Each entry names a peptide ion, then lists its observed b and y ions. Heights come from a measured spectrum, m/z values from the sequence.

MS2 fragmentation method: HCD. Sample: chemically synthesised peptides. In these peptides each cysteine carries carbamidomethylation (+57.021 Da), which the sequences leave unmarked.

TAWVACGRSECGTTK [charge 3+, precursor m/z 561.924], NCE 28
[147.11, 5] = y1
[173.09, 20] = b2
[248.16, 2] = y2
[359.17, 9] = b3
[406.23, 1] = y4
[451.72, 1] = b8(2+)
[458.24, 2] = b4
[498.23, 3] = y9(2+)
[529.28, 1] = b5
[566.26, 2] = y5
[578.25, 9] = y10(2+)
[613.77, 70] = y11(2+)
[663.30, 73] = y12(2+)
[689.31, 1] = b6
[756.34, 100] = y13(2+)
[791.86, 8] = y14(2+)
[1226.53, 2] = y11

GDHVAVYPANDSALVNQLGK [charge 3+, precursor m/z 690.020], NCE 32
[147.11, 14] = y1
[159.11, 4] = y3(2+)
[204.13, 27] = y2
[280.16, 2] = y5(2+)
[310.11, 22] = b3
[317.22, 20] = y3
[371.68, 4] = b7(2+)
[409.18, 22] = b4
[420.21, 17] = b8(2+)
[445.28, 10] = y4
[455.72, 4] = b9(2+)
[480.22, 35] = b5
[559.32, 51] = y5
[579.29, 76] = b6
[613.78, 3] = b12(2+)
[658.39, 67] = y6
[663.85, 10] = y13(2+)
[705.84, 4] = b14(2+)
[742.35, 100] = b7
[745.39, 3] = y14(2+)
[755.37, 5] = b15(2+)
[771.47, 52] = y7
[839.40, 4] = b8
[842.51, 29] = y8
[910.44, 19] = b9
[929.54, 22] = y9
[1024.48, 4] = b10
[1044.57, 12] = y10
[1158.61, 15] = y11
[1229.65, 4] = y12
[1297.58, 5] = b13

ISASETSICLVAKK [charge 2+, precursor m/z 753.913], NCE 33
[147.11, 40] = y1
[201.12, 45] = b2
[275.21, 23] = y2
[346.24, 46] = y3
[359.19, 10] = b4
[445.31, 16] = y4
[510.30, 10] = y9(2+)
[618.34, 39] = y11(2+)
[653.86, 29] = y12(2+)
[697.37, 57] = y13(2+)
[718.43, 58] = y6
[831.51, 33] = y7
[918.54, 54] = y8
[1019.59, 100] = y9
[1148.63, 27] = y10
[1235.67, 45] = y11
[1306.70, 37] = y12
[1393.74, 32] = y13

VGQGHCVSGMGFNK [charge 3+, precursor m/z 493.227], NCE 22
[147.11, 2] = y1
[157.10, 9] = b2
[261.16, 2] = y2
[285.16, 3] = b3
[298.65, 2] = y5(2+)
[320.14, 3] = b6(2+)
[327.16, 1] = y6(2+)
[369.67, 5] = b7(2+)
[370.67, 3] = y7(2+)
[408.22, 2] = y3
[413.19, 8] = b8(2+)
[441.70, 3] = b9(2+)
[465.25, 14] = y4
[479.24, 2] = b5
[500.22, 1] = y9(2+)
[507.22, 2] = b10(2+)
[535.73, 1] = b11(2+)
[568.75, 2] = y10(2+)
[596.29, 5] = y5
[597.26, 19] = y11(2+)
[639.27, 3] = b6
[653.31, 20] = y6
[661.29, 22] = y12(2+)
[689.80, 100] = y13(2+)
[738.34, 4] = b7
[740.34, 21] = y7
[825.37, 2] = b8
[839.41, 2] = y8
[882.39, 3] = b9
[999.44, 2] = y9

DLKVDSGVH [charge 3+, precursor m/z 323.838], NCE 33
[156.08, 100] = y1
[255.15, 4] = y2
[312.17, 6] = y3
[371.20, 2] = y7(2+)
[399.20, 6] = y4
[514.23, 4] = y5
[613.29, 3] = y6
[715.36, 1] = b7

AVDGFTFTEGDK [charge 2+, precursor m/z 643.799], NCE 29
[147.11, 3] = y1
[171.11, 40] = b2
[262.14, 2] = y2
[286.14, 10] = b3
[319.16, 12] = y3
[343.16, 5] = b4
[399.19, 1] = y7(2+)
[448.20, 10] = y4
[472.72, 1] = y8(2+)
[490.23, 2] = b5
[549.25, 19] = y5
[558.75, 1] = y10(2+)
[591.28, 1] = b6
[608.28, 1] = y11(2+)
[696.32, 23] = y6
[797.37, 50] = y7
[944.44, 14] = y8
[1001.46, 33] = y9
[1116.48, 100] = y10
[1215.55, 1] = y11

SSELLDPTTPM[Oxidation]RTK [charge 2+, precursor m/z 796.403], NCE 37
[147.11, 2] = y1
[175.07, 23] = b2
[248.16, 2] = y2
[304.11, 100] = b3
[404.26, 5] = y3
[417.20, 40] = b4
[474.25, 16] = y8(2+)
[530.28, 6] = b5
[531.77, 2] = y9(2+)
[551.30, 1] = y4
[645.31, 2] = b6
[648.35, 23] = y5
[749.40, 8] = y6
[850.45, 6] = y7
[947.50, 76] = y8
[1062.52, 13] = y9
[1175.61, 7] = y10
[1288.69, 1] = y11